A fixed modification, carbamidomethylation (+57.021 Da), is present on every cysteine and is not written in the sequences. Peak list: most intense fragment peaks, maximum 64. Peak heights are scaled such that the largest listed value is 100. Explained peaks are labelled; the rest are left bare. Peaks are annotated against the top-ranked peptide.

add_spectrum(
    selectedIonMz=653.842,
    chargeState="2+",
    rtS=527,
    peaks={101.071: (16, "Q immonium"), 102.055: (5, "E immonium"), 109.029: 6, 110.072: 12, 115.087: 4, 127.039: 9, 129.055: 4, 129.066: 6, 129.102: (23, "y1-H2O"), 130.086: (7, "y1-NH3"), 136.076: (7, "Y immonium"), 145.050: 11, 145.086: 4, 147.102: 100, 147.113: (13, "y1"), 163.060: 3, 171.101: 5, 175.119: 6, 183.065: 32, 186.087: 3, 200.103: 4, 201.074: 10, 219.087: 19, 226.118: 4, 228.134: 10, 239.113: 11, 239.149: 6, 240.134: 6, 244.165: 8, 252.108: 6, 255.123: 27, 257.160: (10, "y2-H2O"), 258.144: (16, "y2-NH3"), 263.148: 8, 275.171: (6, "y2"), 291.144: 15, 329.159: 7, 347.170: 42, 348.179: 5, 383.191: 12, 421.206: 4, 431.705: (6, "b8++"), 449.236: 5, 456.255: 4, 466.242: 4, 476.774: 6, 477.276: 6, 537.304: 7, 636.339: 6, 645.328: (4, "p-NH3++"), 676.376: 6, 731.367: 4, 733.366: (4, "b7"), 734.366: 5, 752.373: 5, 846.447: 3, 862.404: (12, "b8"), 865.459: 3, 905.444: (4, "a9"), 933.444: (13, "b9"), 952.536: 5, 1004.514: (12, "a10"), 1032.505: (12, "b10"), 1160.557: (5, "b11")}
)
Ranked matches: {"RAAYAAEEAVQK": "90%"}
PTMs: none; Elemental formula: C56H91N17O19; Theoretical neutral mass: 1305.6677 Da; Matched intensity: 27%; Bonds covered: 5 of 11; Measured neutral mass: 1305.669 Da; Residues the ladder does not order: R1-E7

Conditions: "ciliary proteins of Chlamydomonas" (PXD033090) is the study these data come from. The sample originates from Chlamydomonas reinhardtii. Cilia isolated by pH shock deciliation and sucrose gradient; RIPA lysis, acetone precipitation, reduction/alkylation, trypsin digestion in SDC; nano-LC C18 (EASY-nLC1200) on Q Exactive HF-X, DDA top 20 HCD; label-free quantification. Experimental condition: strain: 21gr (CC-1690, mt+); genotype: wild type; material: cilia. Digestion was done with trypsin. Which fragmentation method? HCD.